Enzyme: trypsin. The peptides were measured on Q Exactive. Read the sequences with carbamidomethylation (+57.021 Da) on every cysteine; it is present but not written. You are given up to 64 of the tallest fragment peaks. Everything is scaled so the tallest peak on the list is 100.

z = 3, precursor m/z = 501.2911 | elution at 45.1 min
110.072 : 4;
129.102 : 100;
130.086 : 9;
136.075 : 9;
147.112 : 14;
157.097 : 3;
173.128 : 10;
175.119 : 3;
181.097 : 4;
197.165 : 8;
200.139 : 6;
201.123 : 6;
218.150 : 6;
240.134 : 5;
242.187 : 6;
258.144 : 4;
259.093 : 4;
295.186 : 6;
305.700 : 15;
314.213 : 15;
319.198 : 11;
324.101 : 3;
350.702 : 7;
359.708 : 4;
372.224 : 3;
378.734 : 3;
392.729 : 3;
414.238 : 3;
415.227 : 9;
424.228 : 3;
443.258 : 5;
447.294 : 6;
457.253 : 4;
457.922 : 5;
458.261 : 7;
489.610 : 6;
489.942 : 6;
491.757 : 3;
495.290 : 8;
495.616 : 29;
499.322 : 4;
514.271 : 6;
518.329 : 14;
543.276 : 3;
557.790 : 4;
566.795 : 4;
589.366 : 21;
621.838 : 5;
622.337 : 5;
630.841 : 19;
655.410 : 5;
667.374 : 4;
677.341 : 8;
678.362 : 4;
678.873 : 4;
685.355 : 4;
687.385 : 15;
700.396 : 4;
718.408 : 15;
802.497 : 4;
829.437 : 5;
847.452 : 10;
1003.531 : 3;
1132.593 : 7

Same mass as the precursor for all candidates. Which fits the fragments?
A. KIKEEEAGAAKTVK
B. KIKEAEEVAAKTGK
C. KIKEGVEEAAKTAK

C (KIKEGVEEAAKTAK). Tally of matched b and y ions: 9 for A, 8 for B and 21 for C.

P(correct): 0.99
Assigned peaks: 129.10 = y1-H2O, 130.09 = y1-NH3, 147.11 = y1, 157.10 = internal-GV, 200.14 = y2-H2O, 201.12 = y2-NH3, 218.15 = y2, 240.13 = internal-KE-H2O, 242.19 = b2, 258.14 = internal-KE, 259.09 = internal-EE, 295.19 = y6²⁺, 319.20 = y3, 350.70 = y7-H2O²⁺, 359.71 = y7²⁺, 372.22 = internal-AAKT, 392.73 = b7²⁺, 415.23 = y8-H2O²⁺, 424.23 = y8²⁺, 447.29 = y4, 457.25 = b8²⁺, 495.29 = parent-H2O³⁺, 495.62 = parent-NH3³⁺, 499.32 = b4, 518.33 = y5, 557.79 = y11-H2O²⁺, 566.80 = y11²⁺, 589.37 = y6, 621.84 = y12-H2O²⁺, 622.34 = y12-NH3²⁺, 630.84 = y12²⁺, 655.41 = b6, 678.87 = y13-NH3²⁺, 687.39 = y13²⁺, 700.40 = y7-H2O, 718.41 = y7, 829.44 = y8-H2O, 847.45 = y8, 1003.53 = y10, 1132.59 = y11